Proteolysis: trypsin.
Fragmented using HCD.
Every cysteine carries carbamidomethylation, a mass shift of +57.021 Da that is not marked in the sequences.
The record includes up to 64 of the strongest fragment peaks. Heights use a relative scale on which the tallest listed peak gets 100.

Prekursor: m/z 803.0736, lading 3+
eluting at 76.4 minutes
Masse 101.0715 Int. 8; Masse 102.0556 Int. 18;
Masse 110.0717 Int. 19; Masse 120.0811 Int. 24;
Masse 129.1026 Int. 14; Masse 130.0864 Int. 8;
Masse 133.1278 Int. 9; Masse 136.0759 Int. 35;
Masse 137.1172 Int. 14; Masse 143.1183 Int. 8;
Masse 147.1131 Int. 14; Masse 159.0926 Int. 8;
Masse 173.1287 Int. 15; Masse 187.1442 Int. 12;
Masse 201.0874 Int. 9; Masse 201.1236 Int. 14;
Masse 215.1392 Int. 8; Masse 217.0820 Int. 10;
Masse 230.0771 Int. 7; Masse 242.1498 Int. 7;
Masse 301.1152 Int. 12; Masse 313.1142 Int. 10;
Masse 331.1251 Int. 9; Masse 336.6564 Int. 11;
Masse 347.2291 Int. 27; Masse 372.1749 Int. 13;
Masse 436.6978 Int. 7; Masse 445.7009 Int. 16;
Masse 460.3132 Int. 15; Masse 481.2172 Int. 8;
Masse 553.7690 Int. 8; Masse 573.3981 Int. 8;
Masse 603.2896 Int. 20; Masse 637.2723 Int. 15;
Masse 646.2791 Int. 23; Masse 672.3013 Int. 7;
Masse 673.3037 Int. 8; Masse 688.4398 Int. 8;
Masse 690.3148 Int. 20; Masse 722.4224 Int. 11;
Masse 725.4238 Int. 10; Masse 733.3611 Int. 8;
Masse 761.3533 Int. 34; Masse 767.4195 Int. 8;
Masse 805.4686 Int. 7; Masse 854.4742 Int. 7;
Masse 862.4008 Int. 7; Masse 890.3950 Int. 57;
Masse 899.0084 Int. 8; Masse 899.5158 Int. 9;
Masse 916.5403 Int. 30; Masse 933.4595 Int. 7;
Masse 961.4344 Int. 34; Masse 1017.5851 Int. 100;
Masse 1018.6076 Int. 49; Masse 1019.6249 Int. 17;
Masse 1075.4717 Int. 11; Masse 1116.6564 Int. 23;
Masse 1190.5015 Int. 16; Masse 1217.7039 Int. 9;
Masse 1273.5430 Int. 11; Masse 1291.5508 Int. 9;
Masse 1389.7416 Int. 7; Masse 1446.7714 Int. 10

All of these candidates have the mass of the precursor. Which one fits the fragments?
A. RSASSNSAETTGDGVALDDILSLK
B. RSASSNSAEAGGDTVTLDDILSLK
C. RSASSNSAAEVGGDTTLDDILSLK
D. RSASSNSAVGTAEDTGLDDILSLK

B

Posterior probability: 0.99
Annotated peaks:
  102.0556 Imm-E
  129.1026 y1-18
  130.0864 y1-17
  147.1131 y1
  173.1287 int TV-28
  187.1442 int TL-28
  201.0874 int AE
  201.1236 int TV
  215.1392 int TL
  217.0820 int DT
  230.0771 int GGD
  301.1152 int AGGD
  331.1251 int GGDT
  336.6564 b7-18^2
  347.2291 y3
  372.1749 b8-18^2
  436.6978 b9-18^2
  445.7009 b9^2
  460.3132 y4
  481.2172 b10^2
  573.3981 y5
  603.2896 b6
  637.2723 b14-18^2
  646.2791 b14^2
  672.3013 b7-18
  690.3148 b7
  733.3611 a8
  761.3533 b8
  862.4008 a9
  890.3950 b9
  899.5158 y8-17
  916.5403 y8
  961.4344 b10
  1017.5851 y9
  1075.4717 b12
  1116.6564 y10
  1190.5015 b13
  1217.7039 y11
  1273.5430 b14-18
  1291.5508 b14
  1389.7416 y13
  1446.7714 y14